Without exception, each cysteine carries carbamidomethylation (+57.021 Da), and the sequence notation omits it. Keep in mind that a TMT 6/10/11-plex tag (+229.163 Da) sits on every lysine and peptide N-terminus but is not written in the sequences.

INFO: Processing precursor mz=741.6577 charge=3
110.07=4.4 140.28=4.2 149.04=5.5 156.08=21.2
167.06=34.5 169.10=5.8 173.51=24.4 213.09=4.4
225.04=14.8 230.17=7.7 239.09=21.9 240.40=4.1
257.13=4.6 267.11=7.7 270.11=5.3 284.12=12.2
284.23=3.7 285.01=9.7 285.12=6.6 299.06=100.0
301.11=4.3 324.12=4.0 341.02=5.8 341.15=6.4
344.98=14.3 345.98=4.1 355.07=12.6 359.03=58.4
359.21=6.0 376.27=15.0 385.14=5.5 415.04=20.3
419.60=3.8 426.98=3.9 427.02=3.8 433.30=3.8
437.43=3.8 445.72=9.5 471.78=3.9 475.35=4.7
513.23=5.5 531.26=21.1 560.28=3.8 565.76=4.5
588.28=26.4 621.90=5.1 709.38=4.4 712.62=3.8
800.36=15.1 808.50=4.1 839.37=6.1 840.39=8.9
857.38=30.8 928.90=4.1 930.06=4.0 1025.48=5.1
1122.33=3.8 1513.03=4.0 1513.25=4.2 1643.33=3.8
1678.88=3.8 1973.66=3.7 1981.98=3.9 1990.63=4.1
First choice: EGDGPDGPADDGAGAQADLEH [confident]
Elemental formula: C87[13C]4H136N25[15N]O39; Error: -2.2 ppm; Matched intensity: 32%; Bonds covered: 10 of 20; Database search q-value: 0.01; Peptide ends: one end was not made by the enzyme; Residues whose order the peaks leave open: G2-D3, P5-D6, P8-A9, D10-A13, G14-A17, D18-L19
Peaks accounted for: b7 (857.38), b4 (588.28), y1 (156.08), b3 (531.26), b6 (800.36), int(PAD) (284.12), y8 (840.39), y2-H2O (267.11), tag ion (230.17), y2 (285.12), int(DGPA) (341.15), b7-H2O (839.37), b1 (359.21), int(DGPD) (385.14), y4 (513.23), int(DGP) (270.11), b9 (1025.48), int(GAQ) (257.13), imm. H (110.07), int(DGAG) (301.11), a4 (560.28)

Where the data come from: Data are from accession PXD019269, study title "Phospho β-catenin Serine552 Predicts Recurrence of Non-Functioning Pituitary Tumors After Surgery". The analysed material came from Homo sapiens. Recorded for this sample: material: pituitary tumour tissue; clinical group: non-functioning pituitary tumour; extract: TiO2 phosphopeptide enrichment; tmt channels: non-invasive/non-recurrent (126), invasive (127, 129), recurrent (130); fraction: bRPLC fraction 4. The digest was prepared with trypsin. The spectra come from LTQ Orbitrap, and fragmentation was by HCD.